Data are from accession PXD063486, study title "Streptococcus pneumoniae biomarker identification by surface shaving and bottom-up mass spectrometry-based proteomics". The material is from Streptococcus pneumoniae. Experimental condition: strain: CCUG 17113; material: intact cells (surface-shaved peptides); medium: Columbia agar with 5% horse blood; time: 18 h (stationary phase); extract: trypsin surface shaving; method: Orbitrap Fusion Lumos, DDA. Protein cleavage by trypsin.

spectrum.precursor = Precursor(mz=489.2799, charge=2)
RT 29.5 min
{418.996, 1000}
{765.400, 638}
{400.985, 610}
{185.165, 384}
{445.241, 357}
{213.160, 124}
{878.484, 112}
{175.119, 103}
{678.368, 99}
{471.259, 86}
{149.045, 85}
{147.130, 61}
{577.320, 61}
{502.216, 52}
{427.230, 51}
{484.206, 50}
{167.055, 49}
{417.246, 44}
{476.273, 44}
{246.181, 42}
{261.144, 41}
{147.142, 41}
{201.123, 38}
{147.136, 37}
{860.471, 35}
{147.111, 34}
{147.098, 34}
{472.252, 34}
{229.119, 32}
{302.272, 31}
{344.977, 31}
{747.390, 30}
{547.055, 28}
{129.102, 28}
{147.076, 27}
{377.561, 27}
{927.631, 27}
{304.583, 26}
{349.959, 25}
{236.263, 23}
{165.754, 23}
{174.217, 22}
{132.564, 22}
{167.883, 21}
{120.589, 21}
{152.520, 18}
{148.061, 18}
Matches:
1. VLSTTTEVK (0.99)
Chemical formula: C42H76N10O16; Monoisotopic mass: 976.5441 Da; Bond coverage: 7 of 8; Source protein: Zinc metalloprotease ZmpB (zmpB, Q8DQN5)
Peak labels:
765.400 → y7
185.165 → a2
213.160 → b2
878.484 → y8
678.368 → y6
577.320 → y5
476.273 → y4
246.181 → y2
860.471 → y8-H2O
147.111 → y1
747.390 → y7-H2O
129.102 → y1-H2O